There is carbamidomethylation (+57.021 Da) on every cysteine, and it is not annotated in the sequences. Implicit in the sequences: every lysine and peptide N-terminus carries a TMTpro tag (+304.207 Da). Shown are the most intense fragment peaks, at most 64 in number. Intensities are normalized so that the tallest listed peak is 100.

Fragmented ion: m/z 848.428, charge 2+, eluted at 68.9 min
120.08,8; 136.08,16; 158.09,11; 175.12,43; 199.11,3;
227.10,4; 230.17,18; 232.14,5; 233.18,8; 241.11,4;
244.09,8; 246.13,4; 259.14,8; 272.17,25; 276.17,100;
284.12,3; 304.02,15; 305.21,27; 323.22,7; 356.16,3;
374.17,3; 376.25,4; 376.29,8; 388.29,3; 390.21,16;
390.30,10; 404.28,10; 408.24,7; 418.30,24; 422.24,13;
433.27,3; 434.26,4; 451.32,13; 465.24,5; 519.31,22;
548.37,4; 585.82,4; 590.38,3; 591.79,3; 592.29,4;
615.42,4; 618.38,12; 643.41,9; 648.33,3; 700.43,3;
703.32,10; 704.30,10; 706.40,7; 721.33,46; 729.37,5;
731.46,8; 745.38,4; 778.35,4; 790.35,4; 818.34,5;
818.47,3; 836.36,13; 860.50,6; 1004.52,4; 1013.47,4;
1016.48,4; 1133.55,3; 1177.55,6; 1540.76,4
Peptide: VDVLEN[Deamidated]QAMDTR
Probability correct: 0.99
Calculated mass: 1694.8470 Da
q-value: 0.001
Observed mass: 1694.841 Da
Residues whose order the peaks leave open: Q7-D10
Fragment ions: 158.09 = y1-NH3+, 175.12 = y1+, 244.09 = internal N[Deamidated]Q, 259.14 = y2-NH3+, 276.17 = y2+, 305.21 = cleaved tag, 374.17 = y3-NH3+, 376.29 = a1+, 404.28 = b1+, 519.31 = b2+, 590.38 = a3+, 618.38 = b3+, 703.32 = y6-H2O+, 704.30 = y6-NH3+, 721.33 = y6+, 731.46 = b4+, 818.34 = y7-H2O+, 836.36 = y7+, 860.50 = b5+, 1177.55 = y10+

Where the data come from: Source organism: Rattus norvegicus. Experimental condition: strain: Wistar (RjHan:WI), male; material: liver; fraction: 2. The proteins underwent trypsin digestion. Data were collected with HCD fragmentation on Q Exactive HF.